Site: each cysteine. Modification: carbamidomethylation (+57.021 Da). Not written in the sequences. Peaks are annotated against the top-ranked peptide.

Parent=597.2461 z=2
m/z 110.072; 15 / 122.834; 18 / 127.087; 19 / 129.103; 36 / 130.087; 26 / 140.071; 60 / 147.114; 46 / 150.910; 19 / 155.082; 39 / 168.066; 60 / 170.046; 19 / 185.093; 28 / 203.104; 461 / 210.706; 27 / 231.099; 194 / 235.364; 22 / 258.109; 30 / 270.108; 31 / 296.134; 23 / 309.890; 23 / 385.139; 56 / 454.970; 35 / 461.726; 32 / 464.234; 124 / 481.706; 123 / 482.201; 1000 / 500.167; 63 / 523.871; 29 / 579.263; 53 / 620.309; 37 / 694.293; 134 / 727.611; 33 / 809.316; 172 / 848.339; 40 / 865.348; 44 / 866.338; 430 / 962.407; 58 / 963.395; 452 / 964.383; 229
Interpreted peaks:
| m/z | ion |
|---|---|
| 127.09 | int(PG-CO) |
| 129.10 | y1-H2O+ |
| 130.09 | y1-NH3+ |
| 147.11 | y1+ |
| 155.08 | int(PG) |
| 203.10 | a2+ |
| 231.10 | b2+ |
| 270.11 | int(PGN(+0.98)) |
| 385.14 | int(PGN(+0.98)D) |
| 464.23 | y3+ |
| 482.20 | y8++ |
| 500.17 | int(PGN(+0.98)DD) |
| 579.26 | y4+ |
| 694.29 | y5+ |
| 809.32 | y6+ |
| 848.34 | y7-H2O+ |
| 866.34 | y7+ |
| 963.40 | y8+ |
First choice: TEPGN(+0.98)DDWMK
Posterior probability: 99%
Modifications: deamidation on N5 | Mass error: +5.9 ppm | Bond coverage: 7 of 9 | From protein: Mastermind-like protein 2 (MAML2, Q8IZL2) | Protein positions: 1135-1144 | Precursor neutral mass: 1192.478 Da

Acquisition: Sampled organism(s): Homo sapiens. Proteins were subjected to digestion with trypsin. MS/MS fragmentation: HCD.